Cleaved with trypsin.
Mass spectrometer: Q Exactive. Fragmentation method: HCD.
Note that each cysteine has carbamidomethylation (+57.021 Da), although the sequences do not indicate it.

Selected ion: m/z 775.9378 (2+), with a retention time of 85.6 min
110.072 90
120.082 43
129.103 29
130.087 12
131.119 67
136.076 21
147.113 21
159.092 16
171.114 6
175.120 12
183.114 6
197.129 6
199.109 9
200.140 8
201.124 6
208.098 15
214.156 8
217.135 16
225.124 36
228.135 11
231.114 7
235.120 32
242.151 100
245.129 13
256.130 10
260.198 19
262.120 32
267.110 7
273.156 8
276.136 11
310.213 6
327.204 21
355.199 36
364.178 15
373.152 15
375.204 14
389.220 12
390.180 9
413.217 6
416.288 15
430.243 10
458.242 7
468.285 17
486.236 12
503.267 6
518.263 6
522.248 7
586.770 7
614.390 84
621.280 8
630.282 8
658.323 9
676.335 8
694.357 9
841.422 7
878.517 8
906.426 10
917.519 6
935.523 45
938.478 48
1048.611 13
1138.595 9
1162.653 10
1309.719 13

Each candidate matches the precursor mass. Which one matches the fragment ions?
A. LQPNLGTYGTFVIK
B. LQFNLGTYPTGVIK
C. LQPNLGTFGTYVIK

LQFNLGTYPTGVIK, choice B.

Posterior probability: 0.99
Peak identities: b2 at 242.15, y6 at 614.39, y9 at 935.52, Imm-F at 120.08, int. PTGV at 355.20, b2-NH3 at 225.12, y1-H2O at 129.10, y1 at 147.11, Imm-Y at 136.08, y2 at 260.20, int. PTGVI at 468.29, y4 at 416.29, int. FNL at 375.20, y10 at 1048.61, y12 at 1309.72, b4-NH3 at 486.24, b3 at 389.22, y1-NH3 at 130.09, y11 at 1162.65, int. PTG at 256.13, int. QFN at 390.18, a2 at 214.16, b4 at 503.27, y9-H2O at 917.52